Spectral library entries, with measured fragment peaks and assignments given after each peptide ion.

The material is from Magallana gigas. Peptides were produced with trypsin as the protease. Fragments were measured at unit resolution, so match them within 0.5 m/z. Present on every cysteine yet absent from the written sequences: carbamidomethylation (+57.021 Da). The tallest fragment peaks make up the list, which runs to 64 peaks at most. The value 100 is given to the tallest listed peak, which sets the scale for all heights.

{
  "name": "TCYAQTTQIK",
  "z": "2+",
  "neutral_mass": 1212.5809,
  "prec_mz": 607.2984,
  "m_z": [260.20, 262.07, 272.22, 273.23, 334.21, 388.39, 425.19, 435.32, 489.30, 490.27, 496.22, 519.35, 533.41, 535.42, 548.28, 553.84, 554.80, 556.95, 558.05, 571.34, 572.44, 575.54, 576.73, 578.46, 580.76, 582.14, 584.26, 585.17, 587.18, 588.56, 589.40, 590.33, 591.46, 592.77, 594.01, 595.24, 596.16, 598.01, 598.81, 599.87, 649.02, 663.33, 664.65, 665.55, 691.44, 699.32, 701.35, 705.87, 718.40, 719.53, 720.31, 725.28, 744.43, 789.43, 790.45, 826.35, 927.40, 939.42, 940.39, 941.35, 952.45, 953.43, 954.32, 1067.39],
  "height": [5, 21, 13, 8, 10, 6, 14, 6, 10, 18, 13, 10, 5, 5, 5, 9, 7, 10, 5, 9, 6, 15, 8, 6, 11, 8, 7, 13, 6, 8, 46, 38, 10, 16, 8, 27, 5, 100, 49, 9, 7, 8, 11, 7, 5, 6, 6, 7, 20, 27, 6, 6, 6, 40, 12, 8, 7, 10, 19, 19, 76, 37, 6, 7],
  "assignment": ["y2", "b2", "", "", "", "y3", "b3", "", "y4", "", "b4", "", "", "", "", "", "", "y9++", "", "", "", "", "", "", "", "", "", "", "", "", "", "y5", "y5 iso1", "", "", "", "", "parent-H2O++", "", "", "", "", "", "", "", "", "y6-NH3", "", "y6", "", "", "b6", "", "y7", "y7 iso1", "b7", "", "", "", "", "y8", "y8 iso1", "", "b9"]
}
ID confidence: 99%

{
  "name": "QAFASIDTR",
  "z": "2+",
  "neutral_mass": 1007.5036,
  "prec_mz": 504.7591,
  "m_z": [200.10, 209.14, 237.18, 238.14, 276.24, 330.21, 338.87, 373.22, 391.25, 401.28, 405.36, 430.53, 433.72, 460.29, 470.15, 478.31, 484.19, 486.37, 487.34, 488.27, 492.82, 495.86, 496.79, 521.39, 548.99, 583.27, 584.35, 591.28, 592.31, 593.50, 601.39, 642.67, 649.92, 650.98, 656.93, 662.37, 671.27, 715.33, 716.36, 733.36, 770.43, 771.45, 772.41, 783.36, 809.34, 810.45],
  "height": [1, 3, 7, 1, 11, 3, 2, 2, 7, 5, 3, 2, 1, 1, 4, 1, 2, 3, 10, 4, 4, 100, 3, 1, 3, 4, 1, 10, 3, 3, 1, 2, 6, 2, 1, 4, 3, 3, 2, 4, 15, 11, 3, 1, 3, 2],
  "assignment": ["", "", "", "", "y2", "b3-NH3", "", "y3-H2O", "y3", "b4-NH3", "y7++", "", "", "", "", "", "", "y4-H2O", "b5-H2O or y4-NH3", "", "", "parent-H2O++", "", "", "", "", "", "y5", "y5 iso1", "", "", "", "", "", "", "y6", "", "b7-H2O", "", "b7", "", "", "", "", "y7", "y7 iso1"]
}
ID confidence: 99%

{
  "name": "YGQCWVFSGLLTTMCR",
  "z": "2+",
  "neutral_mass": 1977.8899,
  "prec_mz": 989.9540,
  "m_z": [446.36, 466.30, 557.23, 567.33, 568.29, 650.34, 668.36, 669.36, 695.45, 766.45, 777.40, 781.47, 782.42, 794.42, 795.46, 871.62, 879.85, 894.50, 895.62, 924.51, 925.46, 936.78, 940.61, 941.50, 942.54, 951.53, 952.53, 955.34, 959.48, 972.28, 973.21, 978.52, 979.72, 980.86, 1010.56, 1028.35, 1038.55, 1039.56, 1040.62, 1091.82, 1168.50, 1181.48, 1182.72, 1185.62, 1186.60, 1187.59, 1193.80, 1198.60, 1199.61, 1283.70, 1284.68, 1285.68, 1286.73, 1292.47, 1293.61, 1294.78, 1311.63, 1312.69, 1394.55, 1395.75, 1412.78, 1470.77, 1471.78, 1630.83],
  "height": [9, 13, 6, 36, 6, 8, 56, 15, 8, 8, 14, 45, 14, 32, 7, 7, 7, 9, 7, 7, 6, 9, 6, 18, 11, 48, 19, 10, 9, 29, 13, 7, 6, 10, 7, 8, 59, 29, 7, 7, 8, 10, 7, 100, 55, 21, 6, 26, 17, 6, 32, 27, 8, 9, 10, 7, 20, 16, 6, 11, 8, 11, 10, 9],
  "assignment": ["", "y3", "", "y4", "y4 iso1", "y5-H2O", "y5", "y5 iso1", "b5", "a6", "b6-NH3", "y6", "y6 iso1", "b6", "b6 iso1", "", "y14++", "y7", "y7 iso1", "b7-NH3", "", "", "", "b7", "b7 iso1", "y8", "y8 iso1", "", "", "", "", "", "", "parent-H2O++", "b8-H2O", "b8", "y9", "y9 iso1", "", "", "", "b10-NH3", "", "y10", "y10 iso1", "", "", "b10", "b10 iso1", "a11", "y11", "y11 iso1", "", "", "b11-H2O", "", "b11", "b11 iso1", "", "b12-NH3", "b12", "y12", "y12 iso1", "y13"]
}
ID confidence: 99%

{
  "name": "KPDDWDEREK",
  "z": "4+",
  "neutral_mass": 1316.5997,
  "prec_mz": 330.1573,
  "m_z": [130.16, 159.10, 175.12, 186.13, 214.14, 215.18, 226.19, 227.15, 228.65, 243.19, 244.23, 254.15, 272.34, 281.32, 282.51, 288.36, 298.50, 299.32, 303.44, 307.82, 309.29, 310.34, 312.62, 313.31, 315.36, 316.41, 317.11, 318.30, 321.46, 322.27, 323.40, 324.03, 338.85, 339.77, 341.18, 342.39, 353.24, 358.81, 364.97, 370.38, 379.27, 384.95, 387.46, 388.39, 390.95, 396.92, 416.34, 417.36, 418.32, 431.87, 432.94, 446.32, 447.30, 456.23, 489.27, 528.27, 545.35, 546.41, 547.28, 555.38],
  "height": [2, 2, 3, 15, 29, 4, 9, 1, 8, 8, 1, 2, 2, 14, 2, 8, 3, 2, 1, 11, 4, 3, 13, 7, 1, 1, 5, 3, 100, 9, 3, 4, 63, 1, 2, 1, 2, 3, 29, 3, 5, 2, 7, 1, 3, 2, 12, 3, 5, 27, 1, 66, 2, 4, 2, 1, 3, 1, 1, 1],
  "assignment": ["", "", "", "", "", "", "b2", "", "", "", "", "", "", "y4++", "", "", "", "", "", "", "", "", "b5-H2O++", "", "", "", "", "", "b5++", "", "", "", "y5++", "", "", "", "", "", "y8+++", "", "b6++", "", "", "", "", "", "", "", "", "y6++", "", "", "", "b4", "y7++", "", "", "", "", ""]
}
ID confidence: 99%